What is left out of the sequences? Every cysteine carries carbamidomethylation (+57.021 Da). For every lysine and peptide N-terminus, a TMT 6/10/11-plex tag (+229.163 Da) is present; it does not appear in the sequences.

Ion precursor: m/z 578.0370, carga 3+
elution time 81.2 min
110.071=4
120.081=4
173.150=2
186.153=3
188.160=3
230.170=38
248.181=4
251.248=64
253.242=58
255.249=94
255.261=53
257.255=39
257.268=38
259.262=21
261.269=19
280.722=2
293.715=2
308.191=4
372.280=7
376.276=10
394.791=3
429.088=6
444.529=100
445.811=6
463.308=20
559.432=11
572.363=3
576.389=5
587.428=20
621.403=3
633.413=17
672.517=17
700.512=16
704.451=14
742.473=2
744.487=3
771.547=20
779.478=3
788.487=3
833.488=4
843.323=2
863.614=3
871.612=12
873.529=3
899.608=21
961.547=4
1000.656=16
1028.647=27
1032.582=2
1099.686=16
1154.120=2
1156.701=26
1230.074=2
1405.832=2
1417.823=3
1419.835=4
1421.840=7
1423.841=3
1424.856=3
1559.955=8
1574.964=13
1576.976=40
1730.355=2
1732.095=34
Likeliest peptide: KLAQEAGLSK
How sure: very strong
Runners-up: none found
Mods: only the fixed ones
Elemental formula: C69[13C]12H141N16[15N]3O21
Matched intensity: 35%
Bonds covered: 9 of 9
From protein: Histidine triad nucleotide binding protein 1 (A0A3Q2GJD5)
Position in protein: 83-92
Measured neutral mass: 1731.089 Da
Fragment assignments:
tag ion	230.170
parent	1732.095
b5	1028.647
b7	1156.701
b4	899.608
b3	771.547
b1	587.428
y2	463.308
y4	633.413
a2	672.517
b2	700.512
a5	1000.656
b6	1099.686
y5	704.451
a4	871.612
a1	559.432
y1	376.276
y3	576.389
y6	833.488
y7	961.547
parent-NH3^3	572.363
y8	1032.582

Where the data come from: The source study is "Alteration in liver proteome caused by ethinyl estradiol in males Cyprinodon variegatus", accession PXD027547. Origin (species): Cyprinodon variegatus. Conditions of this sample: run type: fraction series; material: liver; sex: male; TMT mix: 5 ethinyl estradiol 100 ng/L pools and 5 solvent control (DMSO) pools; time: 7 days exposure. Digested with trypsin. Which instrument? LTQ Orbitrap Elite.